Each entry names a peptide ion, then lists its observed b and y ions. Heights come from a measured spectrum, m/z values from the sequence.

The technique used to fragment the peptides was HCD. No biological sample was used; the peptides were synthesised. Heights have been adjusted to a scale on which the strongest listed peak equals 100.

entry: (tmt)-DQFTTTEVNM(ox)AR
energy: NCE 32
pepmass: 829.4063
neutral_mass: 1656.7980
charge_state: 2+
|| m/z || intensidade || atribuição ||
|| 175.119 || 53.9 || y1 ||
|| 246.156 || 19.2 || y2 ||
|| 345.197 || 100.0 || b1 ||
|| 473.256 || 50.0 || b2 ||
|| 507.234 || 3.8 || y4 ||
|| 606.303 || 19.2 || y5 ||
|| 620.324 || 42.3 || b3 ||
|| 721.372 || 30.8 || b4 ||
|| 735.345 || 3.8 || y6 ||
|| 822.419 || 53.9 || b5 ||
|| 836.393 || 7.7 || y7 ||
|| 923.467 || 19.2 || b6 ||
|| 937.441 || 11.5 || y8 ||
|| 1038.488 || 15.4 || y9 ||
|| 1052.510 || 69.2 || b7 ||
|| 1151.578 || 38.5 || b8 ||
|| 1185.557 || 11.5 || y10 ||
|| 1265.621 || 19.2 || b9 ||
|| 1313.615 || 15.4 || y11 ||

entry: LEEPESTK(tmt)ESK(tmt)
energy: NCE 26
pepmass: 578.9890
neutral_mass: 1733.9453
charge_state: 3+
|| m/z || intensidade || atribuição ||
|| 243.134 || 31.0 || b2 ||
|| 372.177 || 15.0 || b3 ||
|| 376.276 || 6.0 || y1 ||
|| 463.308 || 6.0 || y2 ||
|| 475.308 || 6.0 || y4^2+ ||
|| 525.832 || 8.0 || y5^2+ ||
|| 569.348 || 17.0 || y6^2+ ||
|| 572.308 || 2.0 || b8^2+ ||
|| 592.350 || 7.0 || y3 ||
|| 633.869 || 7.0 || y7^2+ ||
|| 682.395 || 100.0 || y8^2+ ||
|| 746.917 || 36.0 || y9^2+ ||
|| 811.438 || 9.0 || y10^2+ ||

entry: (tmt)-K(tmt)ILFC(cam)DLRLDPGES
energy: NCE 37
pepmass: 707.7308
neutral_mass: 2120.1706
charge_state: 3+
|| m/z || intensidade || atribuição ||
|| 106.050 || 5.6 || y1 ||
|| 235.092 || 1.4 || y2 ||
|| 292.114 || 1.4 || y3 ||
|| 294.218 || 33.8 || b1^2+ ||
|| 350.760 || 38.0 || b2^2+ ||
|| 389.167 || 18.3 || y4 ||
|| 407.302 || 43.7 || b3^2+ ||
|| 480.836 || 15.5 || b4^2+ ||
|| 560.851 || 7.0 || b5^2+ ||
|| 587.428 || 7.0 || b1 ||
|| 618.365 || 100.0 || b6^2+ ||
|| 674.907 || 8.5 || b7^2+ ||
|| 700.512 || 2.8 || b2 ||
|| 752.957 || 4.2 || b8^2+ ||
|| 813.596 || 2.8 || b3 ||
|| 867.013 || 9.9 || b10^2+ ||
|| 886.463 || 18.3 || y8 ||
|| 944.050 || 1.4 || b12^2+ ||
|| 1001.490 || 1.4 || y9 ||
|| 1161.521 || 2.8 || y10 ||
|| 1235.722 || 1.4 || b6 ||
|| 1308.589 || 2.8 || y11 ||
|| 1421.673 || 2.8 || y12 ||

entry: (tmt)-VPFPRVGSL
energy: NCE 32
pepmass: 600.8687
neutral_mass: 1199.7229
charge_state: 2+
|| m/z || intensidade || atribuição ||
|| 132.102 || 2.0 || y1 ||
|| 219.134 || 3.0 || y2 ||
|| 276.155 || 1.0 || y3 ||
|| 329.239 || 100.0 || b1 ||
|| 413.760 || 8.0 || b5^2+ ||
|| 426.291 || 1.0 || b2 ||
|| 491.805 || 1.0 || b7^2+ ||
|| 535.321 || 4.0 || b8^2+ ||
|| 573.360 || 12.0 || b3 ||
|| 628.378 || 5.0 || y6 ||
|| 775.446 || 1.0 || y7 ||
|| 872.499 || 85.0 || y8 ||